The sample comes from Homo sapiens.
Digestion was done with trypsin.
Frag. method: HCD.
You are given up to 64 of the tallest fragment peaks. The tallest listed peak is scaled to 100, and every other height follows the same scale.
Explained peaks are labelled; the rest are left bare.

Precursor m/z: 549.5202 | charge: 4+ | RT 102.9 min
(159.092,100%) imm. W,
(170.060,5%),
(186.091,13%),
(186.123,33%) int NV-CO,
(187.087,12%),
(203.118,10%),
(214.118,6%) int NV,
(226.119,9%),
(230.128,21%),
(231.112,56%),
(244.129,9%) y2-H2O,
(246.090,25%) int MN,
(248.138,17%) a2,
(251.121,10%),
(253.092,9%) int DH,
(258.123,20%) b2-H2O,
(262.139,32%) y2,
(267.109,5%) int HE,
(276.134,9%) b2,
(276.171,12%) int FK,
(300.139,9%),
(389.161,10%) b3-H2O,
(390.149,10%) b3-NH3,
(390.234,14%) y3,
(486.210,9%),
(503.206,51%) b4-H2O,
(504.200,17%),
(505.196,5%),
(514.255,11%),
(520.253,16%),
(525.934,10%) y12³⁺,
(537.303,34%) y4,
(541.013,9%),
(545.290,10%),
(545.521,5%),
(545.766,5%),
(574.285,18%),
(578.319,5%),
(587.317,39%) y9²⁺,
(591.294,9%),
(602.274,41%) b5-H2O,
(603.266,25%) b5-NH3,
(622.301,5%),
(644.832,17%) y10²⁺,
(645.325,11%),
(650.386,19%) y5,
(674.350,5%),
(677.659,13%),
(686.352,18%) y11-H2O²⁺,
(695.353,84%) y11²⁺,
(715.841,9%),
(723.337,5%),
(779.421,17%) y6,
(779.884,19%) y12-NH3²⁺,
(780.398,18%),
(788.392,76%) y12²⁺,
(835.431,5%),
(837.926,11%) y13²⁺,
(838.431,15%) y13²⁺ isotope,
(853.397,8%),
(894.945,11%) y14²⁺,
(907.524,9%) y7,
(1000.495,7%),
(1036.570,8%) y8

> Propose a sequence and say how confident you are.
QFMNVWTDHEKEIFKDK (0.99)

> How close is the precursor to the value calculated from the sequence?
From the calculated m/z, 549.5202, an error of 0.0 ppm follows.

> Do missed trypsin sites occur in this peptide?
After K11 and K15; 2 in total.